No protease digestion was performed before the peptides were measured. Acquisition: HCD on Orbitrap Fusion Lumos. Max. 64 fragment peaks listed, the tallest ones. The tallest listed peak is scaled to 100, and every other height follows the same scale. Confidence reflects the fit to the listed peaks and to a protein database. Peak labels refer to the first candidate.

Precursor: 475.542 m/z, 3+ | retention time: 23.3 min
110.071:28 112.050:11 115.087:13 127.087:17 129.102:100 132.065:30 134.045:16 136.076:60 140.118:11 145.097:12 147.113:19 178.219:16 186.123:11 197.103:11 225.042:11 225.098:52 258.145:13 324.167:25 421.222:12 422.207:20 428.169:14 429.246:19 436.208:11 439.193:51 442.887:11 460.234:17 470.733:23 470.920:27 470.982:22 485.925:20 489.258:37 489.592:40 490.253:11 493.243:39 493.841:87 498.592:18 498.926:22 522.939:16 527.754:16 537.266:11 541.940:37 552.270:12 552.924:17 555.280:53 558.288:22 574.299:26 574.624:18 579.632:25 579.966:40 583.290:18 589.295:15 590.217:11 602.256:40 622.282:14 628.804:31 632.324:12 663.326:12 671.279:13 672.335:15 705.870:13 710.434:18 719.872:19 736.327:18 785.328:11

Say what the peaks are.
ion	m/z
y(1) +K	147.113
y(3) +M(+15.99)Q	422.207
y(4) +A	493.243
y(5) +E	622.282
y(6) +N	736.327
b(2) +SH	225.098
b(3) +V	324.167
b(4) +D	439.193
b(5) +Y	602.256
y(1)-H2O	129.102
y(2)-NH3	258.145
y(4)-CH4SO	429.246
y(5)-CH4SO	558.288
y(6)-CH4SO	672.335
b(6)-H2O	671.279
b(7)-H2O	785.328
a(2)	197.103
H immonium	110.071
Y immonium	136.076

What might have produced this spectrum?
SHVDYSNEAM(+15.99)QK
How sure: very high, 99%

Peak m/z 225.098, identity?
That's b(2) at m/z 225.098, in other words the first 2 residues (SH), charge 1+.

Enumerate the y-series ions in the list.
y1, y3, y4, y5 and y6.

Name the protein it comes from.
Glycine N-acyltransferase (GLYAT, Q6IB77), residues 263 to 274.

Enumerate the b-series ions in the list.
b2, b3, b4 and b5.